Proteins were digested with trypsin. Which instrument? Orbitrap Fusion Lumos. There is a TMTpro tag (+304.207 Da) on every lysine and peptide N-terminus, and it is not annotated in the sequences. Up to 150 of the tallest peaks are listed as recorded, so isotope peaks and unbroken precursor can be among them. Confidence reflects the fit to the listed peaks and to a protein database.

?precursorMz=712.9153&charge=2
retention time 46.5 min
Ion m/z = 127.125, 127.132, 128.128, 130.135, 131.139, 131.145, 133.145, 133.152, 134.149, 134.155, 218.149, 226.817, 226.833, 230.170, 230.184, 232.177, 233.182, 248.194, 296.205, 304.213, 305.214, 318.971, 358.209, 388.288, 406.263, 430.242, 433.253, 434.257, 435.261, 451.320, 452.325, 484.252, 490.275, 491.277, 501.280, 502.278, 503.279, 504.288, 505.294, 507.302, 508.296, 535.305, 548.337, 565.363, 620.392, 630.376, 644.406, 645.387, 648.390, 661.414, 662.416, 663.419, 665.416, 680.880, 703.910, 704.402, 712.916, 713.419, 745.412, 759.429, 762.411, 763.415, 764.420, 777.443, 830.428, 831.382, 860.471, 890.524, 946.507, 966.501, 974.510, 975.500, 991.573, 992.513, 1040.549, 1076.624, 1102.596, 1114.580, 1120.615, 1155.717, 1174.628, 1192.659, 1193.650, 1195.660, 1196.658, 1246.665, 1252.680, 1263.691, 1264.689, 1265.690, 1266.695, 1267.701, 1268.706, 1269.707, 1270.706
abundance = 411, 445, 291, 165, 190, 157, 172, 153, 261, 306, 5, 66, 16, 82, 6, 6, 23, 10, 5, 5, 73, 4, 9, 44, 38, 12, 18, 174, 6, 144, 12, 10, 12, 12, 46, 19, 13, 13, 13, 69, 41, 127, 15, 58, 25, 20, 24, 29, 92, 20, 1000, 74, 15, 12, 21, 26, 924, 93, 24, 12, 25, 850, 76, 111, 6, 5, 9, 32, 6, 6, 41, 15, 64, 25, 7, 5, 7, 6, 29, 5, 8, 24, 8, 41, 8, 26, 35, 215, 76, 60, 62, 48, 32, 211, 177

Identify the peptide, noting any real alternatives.
ETLDPNK (0.99)

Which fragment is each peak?
- y(3), 662.416
- precursor^2+, 712.916
- b(4), 763.415
- reporter, 127.132
- reporter, 127.125
- reporter, 134.155
- reporter, 128.128
- reporter, 134.149
- reporter, 131.139
- b(1), 434.257
- reporter, 133.145
- reporter, 130.135
- reporter, 131.145
- reporter, 133.152
- y(1), 451.320
- b(2), 535.305
- y(4), 777.443
- precursor^2+ iso1, 713.419
- b(3), 648.390
- b(4) iso1, 764.420
- y(3) iso1, 663.419
- intact tag, 305.214
- y(6), 991.573
- y(2), 565.363
- b(6), 974.510
- a(1), 406.263
- y(5), 890.524
- y(3)-NH3, 645.387
- precursor-NH3^2+, 704.402
- a(3), 620.392
- b(4)-H2O, 745.412
- y(3)-H2O, 644.406
- precursor-H2O^2+, 703.910
- b(3)-H2O, 630.376
- y(2)-NH3, 548.337
- y(1) iso1, 452.325
- y(4)-H2O, 759.429
- b(5), 860.471
- b(1) iso1, 435.261

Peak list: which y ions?
y1, y2, y3, y4, y5 and y6.

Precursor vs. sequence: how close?
The mass error is -0.5 ppm, as the calculated m/z is 712.9157.

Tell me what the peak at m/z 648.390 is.
Ion: b(3). m/z: 648.390. Corresponds to the first 3 residues (ETL), charge 1+.

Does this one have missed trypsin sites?
Count: 0.